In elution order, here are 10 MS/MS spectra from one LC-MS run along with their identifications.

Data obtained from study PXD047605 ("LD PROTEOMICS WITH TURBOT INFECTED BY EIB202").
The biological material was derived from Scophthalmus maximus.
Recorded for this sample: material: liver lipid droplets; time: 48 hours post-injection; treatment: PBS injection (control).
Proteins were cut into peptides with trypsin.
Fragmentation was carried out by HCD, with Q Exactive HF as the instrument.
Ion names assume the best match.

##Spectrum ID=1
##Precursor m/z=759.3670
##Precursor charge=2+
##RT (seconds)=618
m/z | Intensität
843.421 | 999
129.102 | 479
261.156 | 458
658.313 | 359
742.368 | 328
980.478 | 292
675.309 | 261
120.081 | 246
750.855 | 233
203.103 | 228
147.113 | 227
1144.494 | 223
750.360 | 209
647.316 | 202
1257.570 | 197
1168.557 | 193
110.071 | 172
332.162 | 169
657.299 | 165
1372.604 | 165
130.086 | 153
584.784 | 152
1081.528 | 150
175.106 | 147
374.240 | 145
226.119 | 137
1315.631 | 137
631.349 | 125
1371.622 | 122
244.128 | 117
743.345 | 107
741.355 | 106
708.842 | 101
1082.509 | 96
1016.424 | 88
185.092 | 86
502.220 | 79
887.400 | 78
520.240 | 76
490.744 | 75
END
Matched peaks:
147.113 → y1 +K
261.156 → y2 +N
374.240 → y3 +L
631.349 → y5 +EQ
843.421 → y7 +PD
980.478 → y8 +H
490.744 → y8(2+)
1081.528 → y9 +T
1168.557 → y10 +S
584.784 → y10(2+)
1315.631 → y11 +F
658.313 → y11(2+)
708.842 → y12(2+) +T
203.103 → b2 +TT
675.309 → b6
1016.424 → b9 +PDE
1144.494 → b10 +Q
1257.570 → b11 +L
1371.622 → b12 +N
129.102 → y1-H2O
130.086 → y1-NH3
244.128 → y2-NH3
185.092 → b2-H2O
332.162 → b3-H2O
520.240 → b5-H2O
657.299 → b6-H2O
175.106 → a2
647.316 → a6
750.360 → precursor-H2O(2+)
750.855 → precursor-NH3(2+)
110.071 → imm. H
120.081 → imm. F
Interpretation: TTFSTHPDEQLNK [almost certain]

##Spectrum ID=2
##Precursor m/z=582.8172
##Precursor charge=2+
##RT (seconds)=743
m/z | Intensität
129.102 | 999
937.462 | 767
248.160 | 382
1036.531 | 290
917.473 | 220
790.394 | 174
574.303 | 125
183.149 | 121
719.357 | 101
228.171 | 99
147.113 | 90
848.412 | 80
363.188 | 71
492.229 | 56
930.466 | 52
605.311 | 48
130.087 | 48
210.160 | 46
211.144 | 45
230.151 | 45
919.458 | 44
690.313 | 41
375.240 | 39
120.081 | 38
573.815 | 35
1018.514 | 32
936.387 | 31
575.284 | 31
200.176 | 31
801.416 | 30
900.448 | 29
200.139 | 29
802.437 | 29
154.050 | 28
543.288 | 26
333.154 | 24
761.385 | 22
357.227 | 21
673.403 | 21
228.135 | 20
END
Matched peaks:
147.113 → y1 +K
248.160 → y2 +T
363.188 → y3 +D
492.229 → y4 +E
605.311 → y5 +L
719.357 → y6 +N
790.394 → y7 +A
937.462 → y8 +F
1036.531 → y9 +V
228.171 → b2 +KV
375.240 → b3 +F
673.403 → b6 +ANL
917.473 → b8 +ED
1018.514 → b9 +T
129.102 → y1-H2O
130.087 → y1-NH3
230.151 → y2-H2O
919.458 → y8-H2O
210.160 → b2-H2O
211.144 → b2-NH3
357.227 → b3-H2O
543.288 → b5-NH3
900.448 → b8-NH3
200.176 → a2
573.815 → precursor-H2O(2+)
574.303 → precursor-NH3(2+)
200.139 → int. NL-CO
228.135 → int. NL
333.154 → int. FAN
120.081 → imm. F
Interpretation: KVFANLEDTK [almost certain]

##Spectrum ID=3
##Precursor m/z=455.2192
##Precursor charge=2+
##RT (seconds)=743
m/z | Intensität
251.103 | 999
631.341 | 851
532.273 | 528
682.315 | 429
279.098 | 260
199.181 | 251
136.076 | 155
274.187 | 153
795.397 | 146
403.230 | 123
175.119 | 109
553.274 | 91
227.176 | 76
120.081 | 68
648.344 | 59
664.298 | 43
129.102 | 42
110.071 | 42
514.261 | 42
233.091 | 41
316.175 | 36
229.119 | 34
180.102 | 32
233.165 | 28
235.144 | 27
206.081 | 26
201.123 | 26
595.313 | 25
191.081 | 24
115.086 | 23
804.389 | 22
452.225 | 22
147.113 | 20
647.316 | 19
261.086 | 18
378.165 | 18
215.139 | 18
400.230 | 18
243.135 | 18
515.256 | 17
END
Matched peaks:
175.119 → y1 +R
274.187 → y2 +V
403.230 → y3 +E
532.273 → y4 +E
631.341 → y5 +V
316.175 → y5(2+)
279.098 → b2 +DY
378.165 → b3 +V
514.261 → y4-H2O
261.086 → b2-H2O
251.103 → a2
201.123 → int. VE-CO
229.119 → int. VE
136.076 → imm. Y
Interpretation: DYVEEVR [almost certain]

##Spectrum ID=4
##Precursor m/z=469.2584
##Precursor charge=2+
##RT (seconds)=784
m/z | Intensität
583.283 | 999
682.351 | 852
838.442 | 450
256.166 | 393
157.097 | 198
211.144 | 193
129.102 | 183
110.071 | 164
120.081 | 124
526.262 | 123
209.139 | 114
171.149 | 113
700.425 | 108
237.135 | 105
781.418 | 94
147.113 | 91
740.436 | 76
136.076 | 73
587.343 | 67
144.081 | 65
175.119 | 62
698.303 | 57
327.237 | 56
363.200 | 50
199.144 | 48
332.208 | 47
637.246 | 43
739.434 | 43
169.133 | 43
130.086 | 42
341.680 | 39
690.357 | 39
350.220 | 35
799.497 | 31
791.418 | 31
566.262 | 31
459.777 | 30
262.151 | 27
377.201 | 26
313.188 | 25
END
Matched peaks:
175.119 → y1 +R
262.151 → y2 +S
363.200 → y3 +T
526.262 → y4 +Y
583.283 → y5 +G
682.351 → y6 +V
341.680 → y6(2+)
781.418 → y7 +V
838.442 → y8 +G
157.097 → b2 +VG
256.166 → b3 +V
566.262 → y5-NH3
129.102 → a2
171.149 → int. VV-CO
199.144 → int. VV
313.188 → int. GVVG
136.076 → imm. Y
Interpretation: VGVVGYTSR [almost certain]

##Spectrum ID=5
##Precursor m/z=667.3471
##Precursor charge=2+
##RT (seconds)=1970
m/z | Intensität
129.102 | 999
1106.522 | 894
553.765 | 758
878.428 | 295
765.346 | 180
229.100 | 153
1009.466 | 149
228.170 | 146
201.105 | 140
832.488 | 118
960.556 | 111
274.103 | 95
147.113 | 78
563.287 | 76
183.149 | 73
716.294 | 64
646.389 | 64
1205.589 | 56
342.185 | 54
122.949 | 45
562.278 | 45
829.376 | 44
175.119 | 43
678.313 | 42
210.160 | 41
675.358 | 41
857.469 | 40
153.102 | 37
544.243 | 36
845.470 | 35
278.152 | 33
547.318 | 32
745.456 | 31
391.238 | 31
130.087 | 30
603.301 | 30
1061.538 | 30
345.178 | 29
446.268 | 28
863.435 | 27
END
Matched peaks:
147.113 → y1 +K
278.152 → y2 +M
391.238 → y3 +L
563.287 → y5 +GD
678.313 → y6 +D
765.346 → y7 +S
878.428 → y8 +L
1009.466 → y9 +M
1106.522 → y10 +P
553.765 → y10(2+)
1205.589 → y11 +V
603.301 → y11(2+)
228.170 → b2 +KV
129.102 → y1-H2O
130.087 → y1-NH3
210.160 → b2-H2O
201.105 → int. PM-CO
229.100 → int. PM
342.185 → int. PML
544.243 → int. PMLSD
Interpretation: KVPMLSDGDLMK [almost certain]
Likely interfering peptide: SADVQSVVTGTIR/2 at m/z 666.86, with y1 175.119, b3 274.103, y5 547.318, y6 646.389, y7 745.456, y8 832.488

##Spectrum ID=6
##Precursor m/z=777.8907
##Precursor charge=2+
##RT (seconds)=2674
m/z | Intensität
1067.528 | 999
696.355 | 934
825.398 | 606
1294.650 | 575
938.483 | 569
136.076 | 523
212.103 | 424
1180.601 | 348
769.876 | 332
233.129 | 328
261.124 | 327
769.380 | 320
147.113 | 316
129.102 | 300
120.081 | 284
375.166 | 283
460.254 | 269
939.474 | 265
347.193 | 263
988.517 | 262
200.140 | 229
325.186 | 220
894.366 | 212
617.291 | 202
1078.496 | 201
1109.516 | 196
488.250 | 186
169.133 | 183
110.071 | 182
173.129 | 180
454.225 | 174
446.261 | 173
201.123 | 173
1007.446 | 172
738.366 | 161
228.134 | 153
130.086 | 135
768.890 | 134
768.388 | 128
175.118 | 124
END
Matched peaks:
147.113 → y1 +K
347.193 → y3 +AE
446.261 → y4 +V
738.366 → y6 +YE
825.398 → y7 +S
938.483 → y8 +L
1067.528 → y9 +E
1180.601 → y10 +I
1294.650 → y11 +N
696.355 → y12(2+) +P
261.124 → b2 +YP
375.166 → b3 +N
488.250 → b4 +I
617.291 → b5 +E
1109.516 → b9
129.102 → y1-H2O
130.086 → y1-NH3
233.129 → a2
460.254 → a4
768.890 → precursor-H2O(2+)
769.380 → precursor-NH3(2+)
173.129 → int. LS-CO
200.140 → int. NI-CO
201.123 → int. LS
212.103 → int. PN
228.134 → int. NI
325.186 → int. PNI
136.076 → imm. Y
769.876 → precursor-NH3(2+)+i
Interpretation: YPNIELSYEVAEK [almost certain]

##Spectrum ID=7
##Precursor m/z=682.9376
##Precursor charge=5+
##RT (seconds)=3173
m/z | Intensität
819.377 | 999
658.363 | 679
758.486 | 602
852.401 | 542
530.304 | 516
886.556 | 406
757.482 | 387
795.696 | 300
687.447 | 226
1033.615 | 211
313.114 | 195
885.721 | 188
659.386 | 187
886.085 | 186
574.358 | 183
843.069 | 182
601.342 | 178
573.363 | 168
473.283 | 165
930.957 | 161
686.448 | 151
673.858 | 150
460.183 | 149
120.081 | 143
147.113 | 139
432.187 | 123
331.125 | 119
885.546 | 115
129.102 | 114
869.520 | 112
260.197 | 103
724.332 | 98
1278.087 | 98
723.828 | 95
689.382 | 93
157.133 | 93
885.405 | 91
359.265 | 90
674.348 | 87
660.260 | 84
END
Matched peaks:
473.283 → y5
530.304 → y6 +G
601.342 → y7 +A
658.363 → y8 +G
723.828 → b13(2+)
795.696 → b21(3+)
819.377 → b22(3+) +A
1278.087 → b23(2+) +V
852.401 → b23(3+)
120.081 → imm. F
724.332 → b13(2+)+i
Interpretation: KDANVSDDISTHYPVVDHEFDAVVVGAGGAGLR [highly likely]
Likely interfering peptide: ESNFQAIDVVLK/2 at m/z 681.87, with y1 147.113, y2 260.197, b3 331.125, y3 359.265, y5 573.363, y6 686.448, y7 757.482, y8 885.546

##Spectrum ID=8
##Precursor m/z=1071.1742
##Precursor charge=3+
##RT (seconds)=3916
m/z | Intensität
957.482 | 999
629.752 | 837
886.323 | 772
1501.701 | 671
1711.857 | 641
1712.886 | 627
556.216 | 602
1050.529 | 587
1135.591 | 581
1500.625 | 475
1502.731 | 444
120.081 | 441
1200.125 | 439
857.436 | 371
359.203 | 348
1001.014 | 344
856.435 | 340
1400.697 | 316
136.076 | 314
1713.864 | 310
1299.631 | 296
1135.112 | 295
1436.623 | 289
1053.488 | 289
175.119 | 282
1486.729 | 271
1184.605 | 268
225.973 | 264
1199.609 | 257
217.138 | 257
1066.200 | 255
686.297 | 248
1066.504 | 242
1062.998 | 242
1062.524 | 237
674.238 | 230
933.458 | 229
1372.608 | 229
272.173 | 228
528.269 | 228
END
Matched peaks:
175.119 → y1 +R
272.173 → y2 +P
359.203 → y3 +S
957.482 → y8
1184.605 → y10 +IN
1299.631 → y11 +D
1400.697 → y12 +T
1711.857 → y15 +PIT
856.435 → y15(2+)
674.238 → b5
886.323 → b7 +PD
556.216 → b9(2+) +PQ
629.752 → b10(2+) +F
686.297 → b11(2+) +I
1500.625 → b12 +E
1436.623 → b12-CH4SO
528.269 → int. PITTD
120.081 → imm. F
Interpretation: M[Oxidation]QHM[Oxidation]NPDPQFIEPITTDINPEC[Carbamidomethyl]LVSPR [highly likely]

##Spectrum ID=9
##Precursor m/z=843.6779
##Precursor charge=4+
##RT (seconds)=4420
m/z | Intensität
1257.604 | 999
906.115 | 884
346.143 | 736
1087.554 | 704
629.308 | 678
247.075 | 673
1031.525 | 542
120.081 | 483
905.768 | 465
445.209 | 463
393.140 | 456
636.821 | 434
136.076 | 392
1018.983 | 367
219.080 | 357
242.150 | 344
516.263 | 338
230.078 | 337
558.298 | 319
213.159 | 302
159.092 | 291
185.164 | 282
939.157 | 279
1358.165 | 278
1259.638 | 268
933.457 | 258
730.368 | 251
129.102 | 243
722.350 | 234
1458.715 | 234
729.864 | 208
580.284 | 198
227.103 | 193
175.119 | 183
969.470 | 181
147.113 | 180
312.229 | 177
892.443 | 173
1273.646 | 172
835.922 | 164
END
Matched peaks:
175.119 → y1 +R
1031.525 → y8
516.263 → y8(2+)
1257.604 → y10 +PE
629.308 → y10(2+)
722.350 → y11(2+) +W
1358.165 → y22(2+)
905.768 → y22(3+)
247.075 → b2 +DM
346.143 → b3 +V
445.209 → b4 +V
558.298 → b5 +L
219.080 → a2
185.164 → int. VL-CO
213.159 → int. VL
227.103 → int. PE
312.229 → int. VVL
120.081 → imm. F
136.076 → imm. Y
159.092 → imm. W
Interpretation: DMVVLVPVYALHHDPELWPEPEEFKPER [highly likely]

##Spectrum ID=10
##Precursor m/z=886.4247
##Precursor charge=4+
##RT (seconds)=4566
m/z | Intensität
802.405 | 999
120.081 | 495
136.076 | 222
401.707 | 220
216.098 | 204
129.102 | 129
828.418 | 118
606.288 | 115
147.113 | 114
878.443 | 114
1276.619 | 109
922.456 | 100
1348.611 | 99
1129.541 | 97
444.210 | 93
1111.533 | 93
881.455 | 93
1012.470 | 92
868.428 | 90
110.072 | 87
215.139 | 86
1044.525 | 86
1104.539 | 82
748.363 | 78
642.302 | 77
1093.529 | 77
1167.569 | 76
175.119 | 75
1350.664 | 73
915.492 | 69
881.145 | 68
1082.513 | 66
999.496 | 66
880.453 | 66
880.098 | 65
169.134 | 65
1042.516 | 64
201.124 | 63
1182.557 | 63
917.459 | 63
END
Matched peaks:
175.119 → y1 +R
606.288 → y5
802.405 → y7 +PV
401.707 → y7(2+)
915.492 → y8 +I
1044.525 → y9 +E
1348.611 → y12 +SGC[Carbamidomethyl]
216.098 → b2 +SQ
444.210 → b4 +LD
642.302 → b6 +PT
828.418 → b8 +SV
1129.541 → b11 +DSV
1276.619 → b12 +F
1012.470 → b10-H2O
1111.533 → b11-H2O
201.124 → int. IS
120.081 → imm. F
Interpretation: SQLDPTSVDSVFFAAETSQAISGC[Carbamidomethyl]EIPVSNETR [highly likely]